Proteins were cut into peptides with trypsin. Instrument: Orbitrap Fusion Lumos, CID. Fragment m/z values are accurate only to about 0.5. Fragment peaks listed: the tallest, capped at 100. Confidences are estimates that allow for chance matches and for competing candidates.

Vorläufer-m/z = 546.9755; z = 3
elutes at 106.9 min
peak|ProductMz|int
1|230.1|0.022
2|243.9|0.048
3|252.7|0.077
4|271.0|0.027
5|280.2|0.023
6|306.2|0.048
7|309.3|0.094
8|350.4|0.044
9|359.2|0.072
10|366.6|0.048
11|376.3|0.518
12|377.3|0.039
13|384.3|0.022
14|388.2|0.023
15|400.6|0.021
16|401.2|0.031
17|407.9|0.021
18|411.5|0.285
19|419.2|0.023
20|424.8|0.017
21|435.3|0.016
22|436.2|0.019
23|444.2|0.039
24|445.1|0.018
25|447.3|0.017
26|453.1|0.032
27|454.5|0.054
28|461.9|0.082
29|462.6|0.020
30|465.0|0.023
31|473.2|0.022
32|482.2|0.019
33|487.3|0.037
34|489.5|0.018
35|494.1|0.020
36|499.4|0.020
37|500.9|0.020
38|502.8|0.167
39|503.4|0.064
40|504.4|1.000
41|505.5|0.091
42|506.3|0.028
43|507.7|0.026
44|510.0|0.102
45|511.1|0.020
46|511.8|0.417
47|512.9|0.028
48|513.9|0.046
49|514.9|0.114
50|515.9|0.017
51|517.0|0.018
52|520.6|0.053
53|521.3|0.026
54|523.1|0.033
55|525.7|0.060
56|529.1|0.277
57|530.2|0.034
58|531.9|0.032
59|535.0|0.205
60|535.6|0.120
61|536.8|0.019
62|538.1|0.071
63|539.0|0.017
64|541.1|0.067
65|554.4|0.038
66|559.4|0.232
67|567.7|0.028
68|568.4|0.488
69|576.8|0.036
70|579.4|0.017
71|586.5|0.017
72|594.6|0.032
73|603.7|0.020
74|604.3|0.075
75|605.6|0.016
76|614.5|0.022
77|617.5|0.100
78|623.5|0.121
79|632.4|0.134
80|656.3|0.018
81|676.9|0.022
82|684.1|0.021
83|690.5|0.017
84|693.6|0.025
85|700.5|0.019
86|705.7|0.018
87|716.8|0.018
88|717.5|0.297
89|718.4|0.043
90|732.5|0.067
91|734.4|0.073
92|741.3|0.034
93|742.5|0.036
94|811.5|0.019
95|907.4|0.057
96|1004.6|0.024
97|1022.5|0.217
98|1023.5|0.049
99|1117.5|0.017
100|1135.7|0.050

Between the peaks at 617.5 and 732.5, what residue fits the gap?
The match is aspartate (D): gap 115.0, residue mass 115.0.

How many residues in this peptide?
The peptide has 10 residues.

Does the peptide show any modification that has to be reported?
Yes - a TMT 6/10/11-plex tag on the N-terminus and a TMT 6/10/11-plex tag on K10.

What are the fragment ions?
376.3 = y1 +K[+229.1629], 504.4 = y2 +Q, 617.5 = y3 +L, 309.3 = y3²⁺, 732.5 = y4 +D, 907.4 = b6, 1022.5 = b7 +D, 511.8 = b7²⁺, 1135.7 = b8 +L, 502.8 = b7-H2O²⁺, 623.5 = b9-H2O²⁺, 559.4 = b8-H2O²⁺ or y8-NH3²⁺, 632.4 = b9²⁺ or y9-H2O²⁺, 377.3 = y1 isotope, 505.5 = y2 isotope, 1023.5 = b7 isotope

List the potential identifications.
[+229.1629]-QFTSVDDLQK[+229.1629] (very strong)

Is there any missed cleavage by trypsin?
It has none.

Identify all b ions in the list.
b6, b7 and b8.